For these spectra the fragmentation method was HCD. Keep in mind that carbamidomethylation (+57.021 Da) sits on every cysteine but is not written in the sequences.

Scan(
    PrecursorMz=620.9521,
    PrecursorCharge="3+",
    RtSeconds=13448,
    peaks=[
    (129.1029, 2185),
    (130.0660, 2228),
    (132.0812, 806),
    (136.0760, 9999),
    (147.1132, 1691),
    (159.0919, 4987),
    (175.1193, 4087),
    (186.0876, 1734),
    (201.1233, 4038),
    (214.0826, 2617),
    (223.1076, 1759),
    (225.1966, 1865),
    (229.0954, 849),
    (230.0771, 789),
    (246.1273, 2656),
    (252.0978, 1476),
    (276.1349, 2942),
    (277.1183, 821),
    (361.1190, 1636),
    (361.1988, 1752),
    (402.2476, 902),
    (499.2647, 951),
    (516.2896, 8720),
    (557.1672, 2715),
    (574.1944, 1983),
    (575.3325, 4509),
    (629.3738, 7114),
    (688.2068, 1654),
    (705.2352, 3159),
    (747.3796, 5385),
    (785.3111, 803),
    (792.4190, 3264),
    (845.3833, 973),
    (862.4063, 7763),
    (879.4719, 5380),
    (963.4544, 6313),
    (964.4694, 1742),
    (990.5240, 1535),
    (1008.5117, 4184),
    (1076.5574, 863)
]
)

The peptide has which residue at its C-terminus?
Arginine, R.

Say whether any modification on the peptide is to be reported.
Yes, namely deamidation on N9.

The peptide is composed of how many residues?
Length: 15 residues.

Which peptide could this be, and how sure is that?
AGFYWCLTN(+0.98)GDTLWR, almost certain

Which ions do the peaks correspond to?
[(175.1193, "y1"), (361.1988, "y2"), (575.3325, "y4"), (747.3796, "y6"), (862.4063, "y7"), (963.4544, "y8"), (276.1349, "b3"), (785.3111, "b6"), (845.3833, "y7-NH3"), (136.0760, "imm. Y"), (159.0919, "imm. W")]

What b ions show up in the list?
b3 and b6.